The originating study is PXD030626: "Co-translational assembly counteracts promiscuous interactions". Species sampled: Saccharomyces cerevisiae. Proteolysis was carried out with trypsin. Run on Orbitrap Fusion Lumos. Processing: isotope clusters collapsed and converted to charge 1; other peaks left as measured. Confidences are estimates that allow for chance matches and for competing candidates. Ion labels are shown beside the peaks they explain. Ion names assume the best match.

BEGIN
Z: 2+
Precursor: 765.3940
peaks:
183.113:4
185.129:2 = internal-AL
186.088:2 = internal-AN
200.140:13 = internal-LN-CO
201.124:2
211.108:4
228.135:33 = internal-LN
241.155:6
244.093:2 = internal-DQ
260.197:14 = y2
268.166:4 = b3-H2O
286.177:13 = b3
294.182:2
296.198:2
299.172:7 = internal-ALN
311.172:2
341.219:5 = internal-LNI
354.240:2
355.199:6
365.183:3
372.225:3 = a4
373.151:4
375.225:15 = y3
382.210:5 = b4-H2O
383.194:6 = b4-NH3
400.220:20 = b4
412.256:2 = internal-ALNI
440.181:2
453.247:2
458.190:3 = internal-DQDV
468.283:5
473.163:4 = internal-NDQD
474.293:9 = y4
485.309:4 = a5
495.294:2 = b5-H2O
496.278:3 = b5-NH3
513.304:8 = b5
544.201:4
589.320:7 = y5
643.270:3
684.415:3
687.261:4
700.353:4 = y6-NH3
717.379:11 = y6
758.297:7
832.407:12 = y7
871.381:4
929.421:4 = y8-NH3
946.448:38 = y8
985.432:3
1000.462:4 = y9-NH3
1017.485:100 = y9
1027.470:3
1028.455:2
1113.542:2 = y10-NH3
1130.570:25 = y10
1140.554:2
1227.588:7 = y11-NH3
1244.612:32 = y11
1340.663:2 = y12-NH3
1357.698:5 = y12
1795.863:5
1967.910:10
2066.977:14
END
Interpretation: TALNIANDQDVDLK, probability 99%
PTMs: none
Molecular formula: C64H108N18O25
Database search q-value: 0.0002
Organism: Saccharomyces cerevisiae
Measured neutral mass: 1528.773 Da